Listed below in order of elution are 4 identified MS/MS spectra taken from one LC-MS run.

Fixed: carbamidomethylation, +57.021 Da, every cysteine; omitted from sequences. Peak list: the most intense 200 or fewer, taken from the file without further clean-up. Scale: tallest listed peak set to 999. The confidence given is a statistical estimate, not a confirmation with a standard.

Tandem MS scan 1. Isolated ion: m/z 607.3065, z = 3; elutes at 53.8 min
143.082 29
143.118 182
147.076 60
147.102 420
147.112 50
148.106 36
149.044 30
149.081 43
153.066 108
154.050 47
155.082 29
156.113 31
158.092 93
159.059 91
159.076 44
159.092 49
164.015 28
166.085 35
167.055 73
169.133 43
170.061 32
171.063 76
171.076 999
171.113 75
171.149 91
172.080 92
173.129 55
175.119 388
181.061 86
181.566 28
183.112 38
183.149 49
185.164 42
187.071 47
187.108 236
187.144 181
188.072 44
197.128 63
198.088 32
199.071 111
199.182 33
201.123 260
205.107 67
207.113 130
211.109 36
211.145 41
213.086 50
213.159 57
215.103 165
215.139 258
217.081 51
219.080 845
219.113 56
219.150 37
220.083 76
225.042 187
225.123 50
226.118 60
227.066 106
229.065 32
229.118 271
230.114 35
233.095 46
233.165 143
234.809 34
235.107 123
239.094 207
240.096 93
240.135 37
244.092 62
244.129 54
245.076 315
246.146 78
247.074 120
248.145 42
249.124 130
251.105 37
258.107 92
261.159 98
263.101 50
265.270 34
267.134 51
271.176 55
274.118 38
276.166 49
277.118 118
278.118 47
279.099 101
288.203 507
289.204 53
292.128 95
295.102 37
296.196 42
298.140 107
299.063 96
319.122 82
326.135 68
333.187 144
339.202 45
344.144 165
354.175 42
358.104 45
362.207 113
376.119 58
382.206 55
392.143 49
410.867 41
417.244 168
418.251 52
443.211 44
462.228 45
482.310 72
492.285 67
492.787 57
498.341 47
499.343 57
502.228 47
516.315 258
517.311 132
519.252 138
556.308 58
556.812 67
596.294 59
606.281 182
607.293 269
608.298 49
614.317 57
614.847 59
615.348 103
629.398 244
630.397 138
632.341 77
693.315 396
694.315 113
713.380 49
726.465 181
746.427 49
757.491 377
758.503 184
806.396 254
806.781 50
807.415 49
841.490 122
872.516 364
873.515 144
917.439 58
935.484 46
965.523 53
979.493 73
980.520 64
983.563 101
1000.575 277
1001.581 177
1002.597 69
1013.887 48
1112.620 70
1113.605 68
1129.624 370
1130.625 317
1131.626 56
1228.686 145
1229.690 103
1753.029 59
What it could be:
  DMEDVVEQDKLVEIR picked at isotope +2 | 99%
Modified residues: none; Backbone bonds with an ion: 12 of 14; Protein match: FACT complex subunit (MMYC01_203260, A0A175W684)
Fragment assignments: 158.092 [y1-NH3], 175.119 [y1], 219.080 [a2], 220.083 [a2 13C], 229.065 [b2-H2O], 247.074 [b2], 271.176 [y2-NH3], 288.203 [y2], 289.204 [y2 13C], 326.135 [internal EDV-H2O], 344.144 [internal EDV], 358.104 [b3-H2O], 376.119 [b3], 417.244 [y3], 418.251 [y3 13C], 443.211 [internal EDVV], 492.285 [y8-NH3(2+)], 492.787 [y8-NH3(2+) 13C], 516.315 [y4], 556.308 [y9-H2O(2+)], 556.812 [y9-H2O(2+) 13C], 614.847 [y10(2+)], 615.348 [y10(2+) 13C], 629.398 [y5], 630.397 [y5 13C], 713.380 [y12-NH3(2+)], 757.491 [y6], 872.516 [y7], 873.515 [y7 13C], 983.563 [y8-NH3], 1000.575 [y8], 1001.581 [y8 13C], 1129.624 [y9], 1130.625 [y9 13C], 1131.626 [y9 13C2], 1228.686 [y10], 1229.690 [y10 13C]

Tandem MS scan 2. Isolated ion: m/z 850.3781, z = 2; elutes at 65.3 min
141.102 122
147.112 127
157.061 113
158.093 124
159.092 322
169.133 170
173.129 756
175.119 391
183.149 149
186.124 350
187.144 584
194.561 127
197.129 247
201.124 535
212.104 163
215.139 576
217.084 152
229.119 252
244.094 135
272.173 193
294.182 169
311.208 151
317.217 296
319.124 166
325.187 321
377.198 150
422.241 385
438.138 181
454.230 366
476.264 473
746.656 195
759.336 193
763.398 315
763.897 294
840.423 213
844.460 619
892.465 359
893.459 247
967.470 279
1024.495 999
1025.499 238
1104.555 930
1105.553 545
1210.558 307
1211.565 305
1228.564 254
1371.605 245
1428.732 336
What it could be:
  SLECWGGATFDVAMR | 99%
Modified residues: only the fixed ones; Backbone bonds with an ion: 7 of 14; Protein match: Pyruvate carboxylase (MMYC01_202948, A0A175WCZ7)
Fragment assignments: 158.093 [y1-NH3], 159.092 [immonium W], 173.129 [a2], 175.119 [y1], 201.124 [b2], 377.198 [y3], 476.264 [y4], 967.470 [y9], 1024.495 [y10], 1025.499 [y10 13C], 1210.558 [y11], 1211.565 [y11 13C]

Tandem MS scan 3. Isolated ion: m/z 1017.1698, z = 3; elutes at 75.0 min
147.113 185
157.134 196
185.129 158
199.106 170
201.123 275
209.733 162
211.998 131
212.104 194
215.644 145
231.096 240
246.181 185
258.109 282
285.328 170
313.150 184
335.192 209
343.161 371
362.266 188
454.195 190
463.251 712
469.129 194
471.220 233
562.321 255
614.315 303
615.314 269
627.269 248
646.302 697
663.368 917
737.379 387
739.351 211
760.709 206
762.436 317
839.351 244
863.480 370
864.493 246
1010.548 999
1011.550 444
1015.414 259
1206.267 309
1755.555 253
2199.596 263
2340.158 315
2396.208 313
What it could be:
  ALN(deam)GVSAPSEGANATEVAADNVFTVTVGASTK | 90%
Modified residues: deamidation on N3; Backbone bonds with an ion: 10 of 31; Protein match: Trehalose-phosphatase (MMYC01_201933, A0A175WCT4)
Fragment assignments: 147.113 [y1], 157.134 [a2], 185.129 [b2], 258.109 [internal EGA], 335.192 [y3], 343.161 [internal SAPS], 463.251 [y5], 562.321 [y6], 614.315 [b7], 663.368 [y7], 762.436 [y8], 863.480 [y9], 1010.548 [y10], 1011.550 [y10 13C]

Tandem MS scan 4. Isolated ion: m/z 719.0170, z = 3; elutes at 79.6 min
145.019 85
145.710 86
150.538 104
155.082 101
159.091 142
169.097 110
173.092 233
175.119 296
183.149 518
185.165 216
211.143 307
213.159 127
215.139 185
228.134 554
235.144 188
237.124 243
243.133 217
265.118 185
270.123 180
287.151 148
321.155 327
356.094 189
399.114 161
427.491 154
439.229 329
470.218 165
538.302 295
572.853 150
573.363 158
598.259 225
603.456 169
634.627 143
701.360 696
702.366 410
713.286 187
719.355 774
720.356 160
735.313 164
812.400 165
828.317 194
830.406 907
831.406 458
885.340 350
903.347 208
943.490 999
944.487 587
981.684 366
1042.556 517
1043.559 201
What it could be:
  QWTAEDN(deam)GPLVLEYVTYR | 90%
Modified residues: deamidation on N7; Backbone bonds with an ion: 8 of 17; Protein match: Pyruvate dehydrogenase E1 component subunit alpha (MMYC01_201181, A0A175WGA1)
Fragment assignments: 155.082 [internal GP], 159.091 [immonium W], 173.092 [internal TA], 175.119 [y1], 183.149 [internal PL-CO], 185.165 [internal LV-CO], 211.143 [internal PL], 213.159 [internal LV], 215.139 [internal LE-CO], 237.124 [internal TY-CO], 243.133 [internal LE], 265.118 [internal TY], 287.151 [a2], 321.155 [y2-NH3], 439.229 [y3], 538.302 [y4], 598.259 [b5-H2O], 701.360 [y5], 702.366 [y5 13C], 713.286 [b6-H2O], 812.400 [y6-H2O], 828.317 [b7-H2O], 830.406 [y6], 831.406 [y6 13C], 885.340 [b8-H2O], 903.347 [b8], 943.490 [y7], 944.487 [y7 13C], 1042.556 [y8], 1043.559 [y8 13C]

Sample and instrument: Sample from Madurella mycetomatis. Experimental condition: strain: MM55; material: mycelia; treatment: iron limitation; time: 7 days; medium: iron-deplete yeast nitrogen base with glucose and glutamine, pH 6.5; extract: SDS lysate, FASP tryptic digest. Proteolysis was carried out with trypsin. MS2 spectra: HCD, acquired on Q Exactive.